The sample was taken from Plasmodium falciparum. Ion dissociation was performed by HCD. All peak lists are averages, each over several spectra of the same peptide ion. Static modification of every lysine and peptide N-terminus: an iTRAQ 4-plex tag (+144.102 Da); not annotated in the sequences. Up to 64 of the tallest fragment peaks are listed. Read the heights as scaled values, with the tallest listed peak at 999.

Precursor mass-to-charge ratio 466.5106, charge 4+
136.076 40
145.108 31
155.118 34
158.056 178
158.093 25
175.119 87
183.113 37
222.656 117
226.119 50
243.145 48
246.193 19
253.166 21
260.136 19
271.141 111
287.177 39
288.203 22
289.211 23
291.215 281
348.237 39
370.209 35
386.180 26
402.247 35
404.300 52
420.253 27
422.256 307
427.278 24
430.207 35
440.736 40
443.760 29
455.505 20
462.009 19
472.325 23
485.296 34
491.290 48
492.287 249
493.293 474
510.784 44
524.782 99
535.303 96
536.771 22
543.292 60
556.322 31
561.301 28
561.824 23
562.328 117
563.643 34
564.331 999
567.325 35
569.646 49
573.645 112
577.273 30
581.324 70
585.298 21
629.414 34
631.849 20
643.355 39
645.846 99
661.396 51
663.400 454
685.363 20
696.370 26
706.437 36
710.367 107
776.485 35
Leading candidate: DTSLYRPALEELRR, 0.99
Chemical formula: C78[13C]3H135N24[15N]O25 | Calculated mass: 1862.0132 Da | Backbone bonds with an ion: 9 of 13
Interpreted peaks:
136.076 40 immonium Y
145.108 31 cleaved tag
155.118 34 n/a
158.056 178 n/a
158.093 25 y1-NH3
175.119 87 y1
183.113 37 n/a
222.656 117 y3++
226.119 50 n/a
243.145 48 n/a
246.193 19 n/a
253.166 21 n/a
260.136 19 b1
271.141 111 n/a
287.177 39 y4++
288.203 22 n/a
289.211 23 n/a
291.215 281 n/a
348.237 39 n/a
370.209 35 n/a
386.180 26 n/a
402.247 35 n/a
404.300 52 n/a
420.253 27 n/a
422.256 307 n/a
427.278 24 y3-NH3
430.207 35 b3-H2O
440.736 40 b6++
443.760 29 y7++
455.505 20 n/a
462.009 19 prec-H2O++++
472.325 23 n/a
485.296 34 n/a
491.290 48 n/a
492.287 249 y8++
493.293 474 n/a
510.784 44 n/a
524.782 99 b8++
535.303 96 y13+++
536.771 22 n/a
543.292 60 b4-H2O
556.322 31 y4-NH3
561.301 28 b4
561.824 23 y9-NH3++
562.328 117 n/a
563.643 34 b13+++
564.331 999 n/a
567.325 35 n/a
569.646 49 n/a
573.645 112 n/a
577.273 30 n/a
581.324 70 b9++
585.298 21 n/a
629.414 34 n/a
631.849 20 n/a
643.355 39 y10-NH3++
645.846 99 b10++
661.396 51 n/a
663.400 454 n/a
685.363 20 y5-NH3
696.370 26 n/a
706.437 36 n/a
710.367 107 b11++
776.485 35 n/a